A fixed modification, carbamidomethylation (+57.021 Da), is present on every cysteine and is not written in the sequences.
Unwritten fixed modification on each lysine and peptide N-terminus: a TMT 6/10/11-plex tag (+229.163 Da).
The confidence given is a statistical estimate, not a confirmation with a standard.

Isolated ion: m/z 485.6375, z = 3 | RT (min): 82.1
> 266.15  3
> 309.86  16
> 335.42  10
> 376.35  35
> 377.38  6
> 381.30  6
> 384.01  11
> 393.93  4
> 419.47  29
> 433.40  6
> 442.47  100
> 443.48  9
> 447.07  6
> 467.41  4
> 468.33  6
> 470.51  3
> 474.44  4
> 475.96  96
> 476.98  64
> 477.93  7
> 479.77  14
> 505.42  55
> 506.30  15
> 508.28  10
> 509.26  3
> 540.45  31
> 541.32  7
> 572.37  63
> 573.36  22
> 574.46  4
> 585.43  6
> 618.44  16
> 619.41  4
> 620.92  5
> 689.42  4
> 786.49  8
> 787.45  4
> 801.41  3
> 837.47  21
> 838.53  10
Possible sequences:
* SLAAPPALEK (almost certain)
Mods: only the fixed ones
Error: -0.2 ppm
Backbone bonds with an ion: 6 of 9
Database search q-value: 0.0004
Protein's organism: Homo sapiens
Observed mass: 1453.891 Da
Order not fixed by the main ion series: S1-A4
Fragment matches: 442.47 = y6(2+), 475.96 = b8(2+), 572.37 = b4, 505.42 = y2, 376.35 = y1, 540.45 = b9(2+), 419.47 = b7(2+), 573.36 = b4 M+1, 837.47 = b7, 309.86 = y3(2+), 618.44 = y3, 506.30 = y2 M+1, 479.77 = precursor-18(3+), 384.01 = b6(2+), 335.42 = b5(2+), 838.53 = b7 M+1, 786.49 = y5, 377.38 = y1 M+1, 393.93 = y5(2+), 619.41 = y3 M+1, 787.45 = y5 M+1, 689.42 = y4

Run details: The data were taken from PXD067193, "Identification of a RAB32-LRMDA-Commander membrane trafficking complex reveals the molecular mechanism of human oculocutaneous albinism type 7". Species: Homo sapiens. Sample details: material: GFP-trap pulldown from cultured cells; treatment: GFP-trap pull-down; method: TMT 10plex, high-pH fractionated, SPS-MS3, Proteome Discoverer result file. Peptides were produced with trypsin as the protease. These are CID spectra. The fragment scans are low resolution (about ±0.5 m/z).